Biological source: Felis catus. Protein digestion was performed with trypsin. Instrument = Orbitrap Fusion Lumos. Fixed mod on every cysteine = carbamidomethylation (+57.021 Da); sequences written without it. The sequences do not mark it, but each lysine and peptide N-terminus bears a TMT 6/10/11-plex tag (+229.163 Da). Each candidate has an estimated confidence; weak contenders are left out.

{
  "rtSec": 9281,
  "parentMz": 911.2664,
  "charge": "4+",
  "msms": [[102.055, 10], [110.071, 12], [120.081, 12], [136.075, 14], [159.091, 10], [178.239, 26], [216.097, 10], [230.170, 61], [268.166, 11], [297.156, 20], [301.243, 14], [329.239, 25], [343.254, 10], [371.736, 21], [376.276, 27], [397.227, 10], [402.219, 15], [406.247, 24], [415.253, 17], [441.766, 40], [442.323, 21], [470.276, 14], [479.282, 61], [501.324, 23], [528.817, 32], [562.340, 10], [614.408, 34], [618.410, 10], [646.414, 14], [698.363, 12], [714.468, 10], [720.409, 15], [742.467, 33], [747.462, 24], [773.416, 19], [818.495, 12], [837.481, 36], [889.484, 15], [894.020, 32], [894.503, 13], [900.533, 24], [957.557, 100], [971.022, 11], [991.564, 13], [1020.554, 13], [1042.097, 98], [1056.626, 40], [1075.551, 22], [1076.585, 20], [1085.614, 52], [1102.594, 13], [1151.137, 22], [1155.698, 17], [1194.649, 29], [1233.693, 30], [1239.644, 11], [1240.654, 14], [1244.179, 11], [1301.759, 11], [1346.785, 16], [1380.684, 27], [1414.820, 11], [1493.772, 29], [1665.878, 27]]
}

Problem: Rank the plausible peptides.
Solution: ISALQSAGVVVSMSPAQLGTTIYKEFEK [99%]

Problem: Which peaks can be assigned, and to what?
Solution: 102.055 = Imm-E, 120.081 = Imm-F, 136.075 = Imm-Y, 216.097 = int. QS, 230.170 = tag ion, 297.156 = int. PAQ, 343.254 = b1, 376.276 = y1, 501.324 = b3, 614.408 = b4, 714.468 = a5, 742.467 = b5, 837.481 = y10^2, 894.020 = y11^2, 900.533 = b7, 957.557 = b8, 1042.097 = y14^2, 1056.626 = b9, 1085.614 = y15^2, 1151.137 = y16^2, 1155.698 = b10, 1194.649 = y17^2, 1244.179 = y18^2, 1301.759 = y6